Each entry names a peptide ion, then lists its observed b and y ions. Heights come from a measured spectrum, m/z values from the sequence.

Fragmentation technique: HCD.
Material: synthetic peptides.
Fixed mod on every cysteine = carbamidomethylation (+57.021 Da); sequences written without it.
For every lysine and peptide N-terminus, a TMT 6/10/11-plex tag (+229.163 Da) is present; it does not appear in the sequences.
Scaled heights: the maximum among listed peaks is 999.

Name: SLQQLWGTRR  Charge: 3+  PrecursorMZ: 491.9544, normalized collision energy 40
166.114: 20 [y2++]
175.119: 819 [y1]
216.638: 10 [y3++]
245.148: 40 [y4++]
317.202: 410 [b1]
331.220: 40 [y2]
338.188: 130 [y5++]
394.730: 40 [y6++]
430.286: 899 [b2]
432.268: 20 [y3]
458.759: 40 [y7++]
489.289: 150 [y4]
522.789: 70 [y8++]
558.345: 999 [b3]
579.331: 50 [y9++]
650.372: 100 [b9++]
675.369: 180 [y5]
686.403: 629 [b4]
788.453: 40 [y6]
799.488: 130 [b5]
916.511: 20 [y7]
985.567: 40 [b6]
1143.636: 30 [b8]

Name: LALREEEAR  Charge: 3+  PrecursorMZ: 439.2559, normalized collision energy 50
175.119: 999 [y1]
246.156: 330 [y2]
342.242: 40 [b4++]
343.254: 669 [b1]
375.199: 100 [y3]
406.763: 20 [b5++]
414.291: 559 [b2]
504.241: 80 [y4]
527.375: 90 [b3]
571.324: 50 [b8++]
633.284: 110 [y5]

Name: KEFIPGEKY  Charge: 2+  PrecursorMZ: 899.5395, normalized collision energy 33
182.081: 10 [y1]
488.815: 30 [b4++]
539.339: 220 [y2]
565.852: 20 [b6++]
587.428: 210 [b1]
630.374: 20 [b7++]
668.382: 30 [y3]
716.471: 190 [b2]
725.403: 40 [y4]
809.003: 260 [b8++]
822.456: 999 [y5]
863.539: 340 [b3]
935.540: 80 [y6]
976.623: 519 [b4]
1073.676: 10 [b5]
1082.608: 80 [y7]
1130.697: 30 [b6]
1211.651: 80 [y8]
1259.740: 80 [b7]

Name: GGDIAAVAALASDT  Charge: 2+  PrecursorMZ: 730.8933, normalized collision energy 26
235.092: 95 [y2]
322.124: 95 [y3]
393.162: 143 [y4]
459.240: 48 [b3]
506.246: 143 [y5]
572.324: 48 [b4]
577.283: 48 [y6]
643.361: 95 [b5]
648.320: 48 [y7]
714.398: 428 [b6]
813.467: 619 [b7]
884.504: 476 [b8]
955.541: 999 [b9]
1068.625: 571 [b10]
1139.662: 333 [b11]
1226.694: 95 [b12]

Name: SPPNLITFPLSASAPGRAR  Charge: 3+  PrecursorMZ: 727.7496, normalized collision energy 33
175.119: 262 [y1]
246.156: 48 [y2]
278.669: 71 [y5++]
317.202: 380 [b1]
414.255: 48 [b2]
436.738: 71 [y9++]
459.279: 71 [y4]
493.281: 48 [y10++]
541.807: 595 [y11++]
556.331: 238 [y5]
615.341: 143 [y12++]
625.351: 999 [b4]
627.369: 143 [y6]
665.865: 143 [y13++]
714.401: 143 [y7]
722.407: 143 [y14++]
738.435: 856 [b5]
778.949: 48 [y15++]
785.438: 143 [y8]
835.970: 48 [y16++]
851.519: 238 [b6]
872.470: 238 [y9]
884.497: 143 [y17++]
933.023: 380 [y18++]
952.567: 238 [b7]
968.546: 166 [b17++]
985.554: 143 [y10]
1004.065: 48 [b18++]
1082.607: 619 [y11]
1099.635: 143 [b8]
1229.675: 119 [y12]
1330.723: 143 [y13]

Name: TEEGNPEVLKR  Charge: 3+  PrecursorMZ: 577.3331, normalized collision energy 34
175.119: 390 [y1]
266.692: 30 [y2++]
323.234: 50 [y3++]
331.218: 90 [b1]
372.768: 999 [y4++]
460.260: 120 [b2]
485.816: 280 [y6++]
532.377: 20 [y2]
542.837: 30 [y7++]
571.348: 370 [y8++]
589.303: 100 [b3]
635.869: 90 [y9++]
645.461: 20 [y3]
646.325: 50 [b4]
700.391: 70 [y10++]
744.529: 20 [y4]
760.367: 210 [b5]
778.440: 200 [b10++]
970.625: 20 [y6]
986.463: 70 [b7]

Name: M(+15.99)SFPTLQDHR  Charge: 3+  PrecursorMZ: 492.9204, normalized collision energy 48
156.593: 20 [y2++]
175.119: 759 [y1]
312.178: 999 [y2]
377.206: 310 [b1]
427.205: 30 [y3]
464.238: 420 [b2]
555.263: 70 [y4]
611.306: 110 [b3]
668.347: 50 [y5]
769.395: 30 [y6]
866.448: 20 [y7]

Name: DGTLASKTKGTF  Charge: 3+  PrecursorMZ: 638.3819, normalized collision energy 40
166.086: 30 [y1]
345.197: 999 [b1]
402.219: 230 [b2]
503.266: 599 [b3]
566.342: 200 [b7++]
570.363: 80 [y6++]
613.879: 190 [y7++]
616.350: 659 [b4]
616.866: 120 [b8++]
649.398: 170 [y8++]
681.413: 330 [y4]
687.387: 500 [b5]
705.940: 150 [y9++]
774.419: 220 [b6]
782.461: 420 [y5]
784.974: 300 [y11++]
1226.751: 90 [y7]
1297.788: 60 [y8]

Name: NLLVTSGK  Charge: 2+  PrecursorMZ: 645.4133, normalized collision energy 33
344.213: 569 [b1]
376.276: 180 [y1]
433.297: 220 [y2]
457.297: 729 [b2]
520.329: 350 [y3]
570.381: 959 [b3]
621.377: 999 [y4]
669.450: 669 [b4]
720.445: 829 [y5]
770.497: 180 [b5]
833.529: 579 [y6]
857.529: 80 [b6]
914.551: 60 [b7]
946.613: 290 [y7]

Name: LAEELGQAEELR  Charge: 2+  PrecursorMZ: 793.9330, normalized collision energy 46
175.119: 939 [y1]
288.203: 659 [y2]
343.254: 629 [b1]
414.291: 400 [b2]
417.246: 180 [y3]
543.334: 599 [b3]
546.288: 60 [y4]
617.325: 70 [y5]
672.377: 999 [b4]
745.384: 30 [y6]
785.461: 240 [b5]
802.405: 80 [y7]
842.482: 280 [b6]
915.489: 120 [y8]
970.541: 100 [b7]
1041.578: 30 [b8]
1044.532: 70 [y9]
1170.620: 20 [b9]
1173.575: 20 [y10]
1244.612: 60 [y11]

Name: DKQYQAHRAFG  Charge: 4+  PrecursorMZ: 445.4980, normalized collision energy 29
223.108: 20 [y2]
294.156: 120 [y5++]
329.675: 40 [y6++]
345.197: 70 [b1]
351.731: 200 [b2++]
415.760: 999 [b3++]
450.246: 140 [y4]
495.949: 110 [b8+++]
497.292: 619 [b4++]
519.628: 80 [b9+++]
561.321: 290 [b5++]
568.651: 60 [b10+++]
587.305: 340 [y5]
596.840: 150 [b6++]
658.342: 380 [y6]
786.401: 80 [y7]

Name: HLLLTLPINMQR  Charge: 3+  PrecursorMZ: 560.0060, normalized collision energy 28
175.119: 21 [y1]
240.660: 21 [b2++]
297.202: 116 [b3++]
353.744: 189 [b4++]
367.229: 42 [b1]
379.703: 568 [y6++]
404.268: 337 [b5++]
434.218: 21 [y3]
436.245: 63 [y7++]
460.810: 53 [b6++]
480.313: 116 [b2]
509.337: 11 [b7++]
548.261: 137 [y4]
593.397: 189 [b3]
661.345: 74 [y5]
706.481: 95 [b4]
758.398: 999 [y6]
807.529: 137 [b5]
871.482: 53 [y7]
920.613: 53 [b6]
972.530: 63 [y8]
1085.614: 21 [y9]

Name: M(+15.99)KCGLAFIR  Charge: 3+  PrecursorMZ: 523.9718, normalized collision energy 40
175.119: 999 [y1]
288.203: 60 [y2]
367.735: 10 [b2++]
377.206: 10 [b1]
435.271: 60 [y3]
476.261: 60 [b4++]
506.309: 120 [y4]
532.803: 120 [b5++]
568.322: 150 [b6++]
597.355: 290 [y8++]
619.393: 50 [y5]
641.856: 40 [b7++]
676.414: 839 [y6]
836.445: 130 [y7]
1064.600: 30 [b5]

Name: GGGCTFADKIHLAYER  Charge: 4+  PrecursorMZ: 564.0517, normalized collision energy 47
175.119: 849 [y1]
287.192: 160 [b1]
344.213: 350 [b2]
394.706: 70 [y6++]
401.235: 999 [b3]
467.225: 170 [y3]
538.262: 599 [y4]
561.265: 739 [b4]
629.877: 100 [y8++]
651.346: 519 [y5]
662.313: 490 [b5]
676.855: 280 [b9++]
687.391: 30 [y9++]
722.909: 60 [y10++]
733.397: 50 [b10++]
788.405: 210 [y6]
796.443: 20 [y11++]
809.381: 90 [b6]
880.418: 40 [b7]
901.489: 50 [y7]
995.445: 220 [b8]